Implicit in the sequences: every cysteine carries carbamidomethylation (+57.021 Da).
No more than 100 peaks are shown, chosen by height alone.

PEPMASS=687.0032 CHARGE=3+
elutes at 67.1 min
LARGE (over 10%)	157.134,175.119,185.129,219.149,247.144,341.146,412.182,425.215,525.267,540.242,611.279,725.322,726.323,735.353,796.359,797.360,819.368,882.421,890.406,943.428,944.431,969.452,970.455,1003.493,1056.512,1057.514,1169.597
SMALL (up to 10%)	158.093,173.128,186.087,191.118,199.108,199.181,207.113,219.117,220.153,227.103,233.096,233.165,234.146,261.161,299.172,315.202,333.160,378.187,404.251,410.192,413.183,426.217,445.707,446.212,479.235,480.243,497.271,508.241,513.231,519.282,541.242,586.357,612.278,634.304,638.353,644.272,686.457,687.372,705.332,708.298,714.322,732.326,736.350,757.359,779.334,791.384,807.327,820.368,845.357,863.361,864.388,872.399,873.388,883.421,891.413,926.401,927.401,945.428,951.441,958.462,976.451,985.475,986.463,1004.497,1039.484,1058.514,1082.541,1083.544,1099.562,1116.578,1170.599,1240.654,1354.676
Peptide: FVMTPENALLFANADSYR
Confidence in the match: 99%
Mods: none | Elemental formula: C93H139N23O28S | Monoisotopic mass: 2057.9881 Da | Precursor error: -0.1 ppm | Intensity explained: 76% | Bonds covered: 14 of 17 | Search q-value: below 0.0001 | From protein: Carbon-nitrogen hydrolase family protein (GPY51_21835, A0A6L9JUK4) | Location: 37-54 | Stretches of unproven order: F1-V2, P5-E6, S16-Y17
Ion assignments: y1 +R at 175.119 | y3 +SY at 425.215 | y4 +D at 540.242 | y5 +A at 611.279 | y6 +N at 725.322 | y7 +A at 796.359 | y8 +F at 943.428 | y9 +L at 1056.512 | y10 +L at 1169.597 | y12 +NA at 1354.676 | b2 +FV at 247.144 | b3 +M at 378.187 | b4 +T at 479.235 | b6 +PE at 705.332 | b7 +N at 819.368 | b8 +A at 890.406 | b9 +L at 1003.493 | b10 +L at 1116.578 | y1-NH3 at 158.093 | y6-NH3 at 708.298 | y7-NH3 at 779.334 | y8-NH3 at 926.401 | y9-NH3 at 1039.484 | b8-H2O at 872.399 | b8-NH3 at 873.388 | b9-H2O at 985.475 | b9-NH3 at 986.463 | a2 at 219.149 | a7 at 791.384 | int(NA) at 186.087 | int(FA-CO) at 191.118 | int(TP) at 199.108 | int(FA) at 219.117 | int(PE) at 227.103 | int(MT) at 233.096 | int(LF-CO) at 233.165 | int(LF) at 261.161 | int(NAL) at 299.172 | int(FAN) at 333.160 | int(PEN) at 341.146 | int(PENA) at 412.182 | int(PENAL) at 525.267 | int(PENALL) at 638.353 | a2 13C at 220.153 | int(PENA) 13C at 413.183 | y3 13C at 426.217 | b4 13C at 480.243 | y4 13C at 541.242 | y5 13C at 612.278 | y6 13C at 726.323 | y7 13C at 797.360 | b7 13C at 820.368 | b8 13C at 891.413 | y8-NH3 13C at 927.401 | y8 13C at 944.431 | y8 13C2 at 945.428 | b9 13C at 1004.497 | y9 13C at 1057.514 | y9 13C2 at 1058.514 | y10 13C at 1170.599
Another precursor seems to contribute: ALMETEGMIISFTDDGISK (3+, m/z 686.67): b2 at 185.129 | y2 at 234.146 | y4 at 404.251 | y5 at 519.282 | y6 at 634.304 | b7 at 732.326 | y7 at 735.353 | b8 at 863.361 | y8 at 882.421 | y9 at 969.452 | b9 at 976.451 | y10 at 1082.541

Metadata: The sample is from Photorhabdus laumondii. Cleavage enzyme: trypsin. Instrument for these spectra: Q Exactive.